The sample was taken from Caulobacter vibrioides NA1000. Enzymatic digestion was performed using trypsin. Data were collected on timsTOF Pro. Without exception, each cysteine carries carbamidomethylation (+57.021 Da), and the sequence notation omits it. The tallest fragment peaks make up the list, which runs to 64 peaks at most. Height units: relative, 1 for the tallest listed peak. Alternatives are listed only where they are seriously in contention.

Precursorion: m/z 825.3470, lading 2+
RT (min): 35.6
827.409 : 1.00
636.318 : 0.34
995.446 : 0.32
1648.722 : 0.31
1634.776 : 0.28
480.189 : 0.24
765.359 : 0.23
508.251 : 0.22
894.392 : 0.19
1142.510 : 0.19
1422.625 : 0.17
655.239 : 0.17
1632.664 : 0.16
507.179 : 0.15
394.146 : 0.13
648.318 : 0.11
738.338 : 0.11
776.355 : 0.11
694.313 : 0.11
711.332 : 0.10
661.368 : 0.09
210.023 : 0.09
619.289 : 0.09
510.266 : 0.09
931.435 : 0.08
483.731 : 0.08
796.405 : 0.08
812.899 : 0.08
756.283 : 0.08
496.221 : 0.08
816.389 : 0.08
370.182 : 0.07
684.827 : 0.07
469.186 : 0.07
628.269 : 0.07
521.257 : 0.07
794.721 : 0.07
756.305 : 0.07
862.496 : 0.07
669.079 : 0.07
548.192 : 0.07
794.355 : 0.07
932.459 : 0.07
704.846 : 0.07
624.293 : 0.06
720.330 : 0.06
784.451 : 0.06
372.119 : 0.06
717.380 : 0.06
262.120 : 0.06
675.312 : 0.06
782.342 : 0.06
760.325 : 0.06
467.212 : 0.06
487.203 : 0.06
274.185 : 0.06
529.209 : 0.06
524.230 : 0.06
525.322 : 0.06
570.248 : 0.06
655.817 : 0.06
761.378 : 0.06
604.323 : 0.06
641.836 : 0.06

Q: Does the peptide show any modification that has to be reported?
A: Modified: yes (oxidation on M11).

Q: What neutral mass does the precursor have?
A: It is 1648.679 Da, since (m/z − 1.00728) × 2 gives that value.

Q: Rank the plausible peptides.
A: MDFNFTEEQSM(ox)VR
Confidence in the match: 0.99

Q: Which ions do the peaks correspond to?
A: 274.19: y2+ +VR | 508.25: y4+ +SM(ox) | 636.32: y5+ +Q | 765.36: y6+ +E | 894.39: y7+ +E | 995.45: y8+ +T | 1142.51: y9+ +F | 394.15: b3+ +MDF | 756.31: b6+ +NFT | 619.29: y5-NH3+